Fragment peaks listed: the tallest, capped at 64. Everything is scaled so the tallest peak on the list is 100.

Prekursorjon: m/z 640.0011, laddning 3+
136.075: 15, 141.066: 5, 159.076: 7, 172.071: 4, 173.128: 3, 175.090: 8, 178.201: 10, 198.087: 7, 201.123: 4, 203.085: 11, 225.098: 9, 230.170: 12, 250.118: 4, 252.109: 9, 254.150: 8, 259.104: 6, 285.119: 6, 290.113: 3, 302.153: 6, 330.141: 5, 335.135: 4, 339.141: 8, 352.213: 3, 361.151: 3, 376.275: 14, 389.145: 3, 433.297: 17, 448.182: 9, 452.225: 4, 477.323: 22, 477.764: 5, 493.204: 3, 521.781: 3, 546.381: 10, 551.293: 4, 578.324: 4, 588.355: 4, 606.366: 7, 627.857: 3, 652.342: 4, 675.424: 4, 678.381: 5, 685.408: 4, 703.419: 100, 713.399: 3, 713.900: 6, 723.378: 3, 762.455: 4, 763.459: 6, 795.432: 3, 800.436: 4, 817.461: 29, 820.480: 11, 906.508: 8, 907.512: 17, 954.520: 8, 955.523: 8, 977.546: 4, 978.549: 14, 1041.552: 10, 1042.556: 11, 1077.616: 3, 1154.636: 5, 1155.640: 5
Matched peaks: {"376.275": "y1", "477.323": "y2", "606.366": "y3", "703.419": "y4", "352.213": "y4^2", "817.461": "y5", "954.520": "y6", "477.764": "y6^2", "1041.552": "y7", "1154.636": "y8", "713.399": "y11^2", "159.076": "b2", "330.141": "b4", "493.204": "b5", "588.355": "y3-H2O", "685.408": "y4-H2O", "800.436": "y5-NH3", "141.066": "b2-H2O", "198.087": "b3-H2O", "172.071": "internal GN", "173.128": "internal TV-CO", "201.123": "internal TV", "225.098": "internal SH", "252.109": "internal HN", "259.104": "internal SGN", "335.135": "internal GNY", "339.141": "internal SHN", "452.225": "internal ISHN", "136.075": "imm. Y", "230.170": "cleaved tag", "955.523": "y6+i", "1042.556": "y7+i", "1155.640": "y8+i"}
Peptide candidates:
1) ASGNYATVISHNPETK(+229.16) - very strong
PTMs: a TMT 6/10/11-plex tag on K16
Precursor error: +1.0 ppm
Matched intensity: 63%
Bond coverage: 11 of 15
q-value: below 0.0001
Measured neutral mass: 1916.981 Da
Order not shown by the fragments: A1-S2, G3-N4, A6-V8

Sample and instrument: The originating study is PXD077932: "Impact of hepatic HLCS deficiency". Organism(s): Mus musculus. Recorded for this sample: run type: fraction series; material: liver; genotype: Hlcs floxed; time: 24 h fasted; tmt mix: eGFP-injected control and iCre-injected Hlcs liver knockout; fraction: 22. Cleaved with trypsin. Run on Orbitrap Fusion Lumos, fragmented with HCD.